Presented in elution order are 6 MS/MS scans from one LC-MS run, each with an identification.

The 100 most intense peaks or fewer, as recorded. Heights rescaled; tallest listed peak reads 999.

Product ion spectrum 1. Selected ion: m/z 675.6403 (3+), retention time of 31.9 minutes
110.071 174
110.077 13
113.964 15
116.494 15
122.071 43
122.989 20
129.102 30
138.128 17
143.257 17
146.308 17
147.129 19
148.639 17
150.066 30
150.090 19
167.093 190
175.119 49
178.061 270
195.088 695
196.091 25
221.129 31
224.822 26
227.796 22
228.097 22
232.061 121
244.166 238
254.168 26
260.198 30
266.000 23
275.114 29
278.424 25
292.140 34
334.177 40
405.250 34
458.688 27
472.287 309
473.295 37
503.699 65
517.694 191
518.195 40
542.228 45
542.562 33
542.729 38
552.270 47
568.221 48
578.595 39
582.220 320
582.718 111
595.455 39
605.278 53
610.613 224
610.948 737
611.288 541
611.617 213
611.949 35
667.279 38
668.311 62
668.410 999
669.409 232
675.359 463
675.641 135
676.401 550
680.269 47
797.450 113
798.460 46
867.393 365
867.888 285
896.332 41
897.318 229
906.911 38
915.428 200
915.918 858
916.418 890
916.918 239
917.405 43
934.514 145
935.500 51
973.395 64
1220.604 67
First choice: GHPPGQ(deam)DDGGGDHEPVPSLR
Reliability: 90%
Next best: none
Mods: deamidation on Q6 | Elemental formula: C84H125N27O32 | Organism: Homo sapiens | Stretches of unproven order: G1-H2, P4-D7, G9-D12, P15-V16, P17-L19
Ion assignments:
y1: 175.119
y4: 472.287
y6: 668.410
y7: 797.450
y8: 934.514
y12: 1220.604
y13++: 668.311
y17++: 867.393
y17+++: 578.595
y18++: 915.918
y18+++: 610.948
b2: 195.088
b3: 292.140
y18-H2O++: 906.911
a2: 167.093
parent+++: 675.641
imm H: 110.071
b2 iso1: 196.091
y18+++ iso1: 611.288
y18+++ iso2: 611.617
y18+++ iso3: 611.949
y6 iso1: 669.409
y17++ iso1: 867.888
y18++ iso1: 916.418
y18++ iso2: 916.918

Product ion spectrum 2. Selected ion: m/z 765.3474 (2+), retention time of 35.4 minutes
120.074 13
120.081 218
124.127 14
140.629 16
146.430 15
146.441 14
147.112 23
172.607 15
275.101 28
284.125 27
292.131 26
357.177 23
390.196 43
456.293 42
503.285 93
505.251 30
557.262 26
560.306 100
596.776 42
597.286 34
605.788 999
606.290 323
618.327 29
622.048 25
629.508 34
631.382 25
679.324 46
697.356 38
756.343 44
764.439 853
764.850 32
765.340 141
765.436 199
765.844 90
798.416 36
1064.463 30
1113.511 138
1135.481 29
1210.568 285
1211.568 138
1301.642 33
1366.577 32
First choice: N(deam)GFPGEETHGLGGEK
Reliability: 99%
Next best: none
Mods: deamidation on N1 | Elemental formula: C65H96N18O25 | Organism: Homo sapiens | Stretches of unproven order: N1-G2, G5-E7, G12-E14
Ion assignments:
y1: 147.112
y4: 390.196
y5: 503.285
y6: 560.306
y7: 697.356
y8: 798.416
y11: 1113.511
y11++: 557.262
y12: 1210.568
y12++: 605.788
y13++: 679.324
y12-H2O++: 596.776
y12-NH3++: 597.286
b14-NH3: 1366.577
a3: 292.131
parent-H2O++: 756.343
PGE internal: 284.125
LGGE internal: 357.177
imm F: 120.081
y12++ iso1: 606.290
y12 iso1: 1211.568

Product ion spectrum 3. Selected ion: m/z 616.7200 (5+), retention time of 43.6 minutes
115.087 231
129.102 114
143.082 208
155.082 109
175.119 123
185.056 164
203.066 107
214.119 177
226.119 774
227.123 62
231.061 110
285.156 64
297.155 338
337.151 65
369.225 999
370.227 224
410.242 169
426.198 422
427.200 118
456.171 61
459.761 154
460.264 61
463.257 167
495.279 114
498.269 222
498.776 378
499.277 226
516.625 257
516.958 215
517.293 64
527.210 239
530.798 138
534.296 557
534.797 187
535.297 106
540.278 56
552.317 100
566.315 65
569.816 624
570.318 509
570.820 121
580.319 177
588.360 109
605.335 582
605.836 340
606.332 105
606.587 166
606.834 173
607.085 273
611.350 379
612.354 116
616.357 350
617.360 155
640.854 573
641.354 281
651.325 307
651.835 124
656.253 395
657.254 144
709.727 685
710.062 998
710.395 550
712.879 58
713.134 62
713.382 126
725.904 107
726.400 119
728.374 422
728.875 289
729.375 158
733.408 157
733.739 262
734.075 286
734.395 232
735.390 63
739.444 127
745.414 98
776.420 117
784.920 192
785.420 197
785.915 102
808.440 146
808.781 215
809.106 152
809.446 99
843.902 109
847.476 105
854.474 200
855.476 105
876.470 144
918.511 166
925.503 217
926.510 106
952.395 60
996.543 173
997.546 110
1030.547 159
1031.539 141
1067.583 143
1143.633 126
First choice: DDPQAEPQAPGRPTAPGLAAAAAADKLEPPR with an M+1 precursor
Reliability: 90%
Next best: none
Mods: none | Elemental formula: C132H212N40O45 | Organism: Homo sapiens | Stretches of unproven order: P3-Q4, P7-Q8, P10-A15, G17-L18
Ion assignments:
y1: 175.119
y3: 369.225
y4: 498.269
y5: 611.350
y6: 739.444
y7: 854.474
y8: 925.503
y8++: 463.257
y9: 996.543
y9++: 498.776
y10: 1067.583
y10++: 534.296
y11++: 569.816
y12++: 605.335
y13++: 640.854
y15++: 725.904
y16+++: 516.625
y22+++: 709.727
y23+++: 733.408
y25+++: 808.440
b2: 231.061
b4: 456.171
b5: 527.210
b6: 656.253
b9: 952.395
a2: 203.066
AA-CO internal: 115.087
AA internal: 143.082
PG internal: 155.082
AAA internal: 214.119
PQ internal: 226.119
AAAA internal: 285.156
PQA internal: 297.155
PGLAA internal: 410.242
PQAE internal: 426.198
PGRPTA internal: 580.319
PQ internal iso1: 227.123
y3 iso1: 370.227
PQAE internal iso1: 427.200
y9++ iso1: 499.277
y16+++ iso1: 516.958
y16+++ iso2: 517.293
y10++ iso1: 534.797
y10++ iso2: 535.297
y11++ iso1: 570.318
y11++ iso2: 570.820
y12++ iso1: 605.836
y12++ iso2: 606.332
y5 iso1: 612.354
y13++ iso1: 641.354
b6 iso1: 657.254
y22+++ iso1: 710.062
y22+++ iso2: 710.395
y15++ iso1: 726.400
y23+++ iso1: 733.739
y23+++ iso2: 734.075
y25+++ iso1: 808.781
y7 iso1: 855.476
y8 iso1: 926.510
y9 iso1: 997.546

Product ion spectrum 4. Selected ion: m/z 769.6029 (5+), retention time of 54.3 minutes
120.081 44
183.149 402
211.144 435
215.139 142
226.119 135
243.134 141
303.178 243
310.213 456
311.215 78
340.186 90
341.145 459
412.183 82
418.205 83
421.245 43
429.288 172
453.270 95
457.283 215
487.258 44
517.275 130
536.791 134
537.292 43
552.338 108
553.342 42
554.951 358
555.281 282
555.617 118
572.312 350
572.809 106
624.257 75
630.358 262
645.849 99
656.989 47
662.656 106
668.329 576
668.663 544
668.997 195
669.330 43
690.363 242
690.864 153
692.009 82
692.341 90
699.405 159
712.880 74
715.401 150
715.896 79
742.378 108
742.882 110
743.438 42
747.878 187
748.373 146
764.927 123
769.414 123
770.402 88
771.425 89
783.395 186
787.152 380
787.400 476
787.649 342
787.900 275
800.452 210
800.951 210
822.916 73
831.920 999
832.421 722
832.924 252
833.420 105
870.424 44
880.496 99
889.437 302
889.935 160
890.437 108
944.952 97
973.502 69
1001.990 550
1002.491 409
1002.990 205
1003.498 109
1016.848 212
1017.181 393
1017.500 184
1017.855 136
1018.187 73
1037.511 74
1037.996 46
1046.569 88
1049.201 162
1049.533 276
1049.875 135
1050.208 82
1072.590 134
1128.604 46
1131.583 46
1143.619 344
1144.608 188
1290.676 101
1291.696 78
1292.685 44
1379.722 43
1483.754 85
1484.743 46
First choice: LEPIVFPPPRLPEEGVAPQDPADGGHTFHILVDAGR
Reliability: 99%
Next best: none
Mods: none | Elemental formula: C175H267N47O51 | Organism: Homo sapiens | Stretches of unproven order: L1-E2, P8-V16, P18-Q19, G24-F28, A34-R36
Ion assignments:
y3: 303.178
y4: 418.205
y5: 517.275
y6: 630.358
y7: 743.438
y8: 880.496
y13: 1379.722
y13++: 690.363
y14++: 747.878
y15++: 783.395
y16++: 831.920
y16+++: 554.951
y17++: 889.437
y19++: 1001.990
y19+++: 668.329
y20++: 1037.511
y20+++: 692.009
y29+++: 1016.848
y30+++: 1049.201
b2: 243.134
b3: 340.186
b4: 453.270
b5: 552.338
b6: 699.405
y16-H2O++: 822.916
y18-NH3++: 944.952
b21-NH3++: 1131.583
a2: 215.139
PI-CO internal: 183.149
PI internal: 211.144
PQ internal: 226.119
PIV internal: 310.213
PQD internal: 341.145
APQD internal: 412.183
PIVF internal: 457.283
imm F: 120.081
PIV internal iso1: 311.215
b5 iso1: 553.342
y16+++ iso1: 555.281
y16+++ iso2: 555.617
y19+++ iso1: 668.663
y19+++ iso2: 668.997
y19+++ iso3: 669.330
y13++ iso1: 690.864
y20+++ iso1: 692.341
y14++ iso1: 748.373
y16++ iso1: 832.421
y16++ iso2: 832.924
y16++ iso3: 833.420
y17++ iso1: 889.935
y17++ iso2: 890.437
y19++ iso1: 1002.491
y19++ iso2: 1002.990
y19++ iso3: 1003.498
y29+++ iso1: 1017.181
y30+++ iso1: 1049.533
y30+++ iso2: 1049.875
y30+++ iso3: 1050.208

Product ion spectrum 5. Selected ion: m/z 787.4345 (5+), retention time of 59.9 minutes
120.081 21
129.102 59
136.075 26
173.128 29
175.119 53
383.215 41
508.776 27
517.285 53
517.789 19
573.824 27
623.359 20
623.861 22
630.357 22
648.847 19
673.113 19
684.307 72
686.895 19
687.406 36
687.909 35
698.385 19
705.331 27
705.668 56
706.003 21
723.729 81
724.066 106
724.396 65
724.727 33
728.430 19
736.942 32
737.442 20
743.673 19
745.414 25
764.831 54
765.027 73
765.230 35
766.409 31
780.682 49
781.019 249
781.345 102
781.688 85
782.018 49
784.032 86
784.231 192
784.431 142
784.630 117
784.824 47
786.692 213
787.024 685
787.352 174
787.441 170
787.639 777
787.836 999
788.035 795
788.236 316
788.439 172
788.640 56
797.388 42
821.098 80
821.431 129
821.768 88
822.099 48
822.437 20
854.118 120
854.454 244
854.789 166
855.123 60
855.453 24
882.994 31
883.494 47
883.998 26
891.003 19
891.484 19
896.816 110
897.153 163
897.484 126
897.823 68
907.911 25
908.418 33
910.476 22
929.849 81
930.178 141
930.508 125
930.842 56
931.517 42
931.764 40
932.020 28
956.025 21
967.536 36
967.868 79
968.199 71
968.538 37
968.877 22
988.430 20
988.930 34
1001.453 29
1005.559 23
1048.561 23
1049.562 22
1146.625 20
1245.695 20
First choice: NPYFRNKLIVKVYEVRSFGQVVSFSTLIMWRR
Reliability: 90%
Next best: none
Mods: none | Elemental formula: C184H286N50O44S | Organism: Homo sapiens | Stretches of unproven order: N1-L8, Y13-E14, V15-V21, S23-R31
Ion assignments:
y1: 175.119
y10++: 648.847
y11++: 698.385
y18+++: 723.729
y20+++: 821.098
y21+++: 854.118
y22+++: 896.816
y23+++: 929.849
y24+++: 967.536
b8++: 517.285
b9: 1146.625
b9++: 573.824
b10: 1245.695
b10++: 623.359
b11++: 687.406
b12++: 736.942
b14++: 882.994
b8-NH3++: 508.776
b12-NH3++: 728.430
parent-NH3^5: 784.032
imm F: 120.081
imm Y: 136.075
b8++ iso1: 517.789
b10++ iso1: 623.861
b11++ iso1: 687.909
y18+++ iso1: 724.066
y18+++ iso2: 724.396
y18+++ iso3: 724.727
b12++ iso1: 737.442
parent-NH3^5 iso1: 784.231
parent-NH3^5 iso2: 784.431
parent-NH3^5 iso3: 784.630
y20+++ iso1: 821.431
y20+++ iso2: 821.768
y20+++ iso3: 822.099
y21+++ iso1: 854.454
y21+++ iso2: 854.789
y21+++ iso3: 855.123
b14++ iso1: 883.494
b14++ iso2: 883.998
y22+++ iso1: 897.153
y22+++ iso2: 897.484
y22+++ iso3: 897.823
y23+++ iso1: 930.178
y23+++ iso2: 930.508
y23+++ iso3: 930.842
y24+++ iso1: 967.868
y24+++ iso2: 968.199
y24+++ iso3: 968.538

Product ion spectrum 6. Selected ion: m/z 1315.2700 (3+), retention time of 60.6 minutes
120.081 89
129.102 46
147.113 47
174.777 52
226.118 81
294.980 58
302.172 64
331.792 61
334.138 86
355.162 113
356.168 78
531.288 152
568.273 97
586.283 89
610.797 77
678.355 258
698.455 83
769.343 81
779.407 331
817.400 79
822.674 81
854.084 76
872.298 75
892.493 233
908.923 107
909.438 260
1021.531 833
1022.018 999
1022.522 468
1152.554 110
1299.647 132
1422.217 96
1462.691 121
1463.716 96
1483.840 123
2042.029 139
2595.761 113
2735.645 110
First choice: IFGEFSSSSFGDFQTVFDQPQEYFMELTFNQAAK with an M+1 precursor
Reliability: 90%
Next best: none
Mods: none | Elemental formula: C182H252N40O57S | Organism: Homo sapiens | Stretches of unproven order: I1-Q19, P20-E22, N30-A33
Ion assignments:
y1: 147.113
y5: 531.288
y6: 678.355
y7: 779.407
y8: 892.493
y9: 1021.531
y10: 1152.554
y11: 1299.647
y12: 1462.691
y15++: 908.923
y1-H2O: 129.102
y10-NH3++: 568.273
QP internal: 226.118
FGE internal: 334.138
PQE internal: 355.162
imm F: 120.081

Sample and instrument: Sample organism: Homo sapiens. enzyme=trypsin. Ion dissociation was performed by HCD.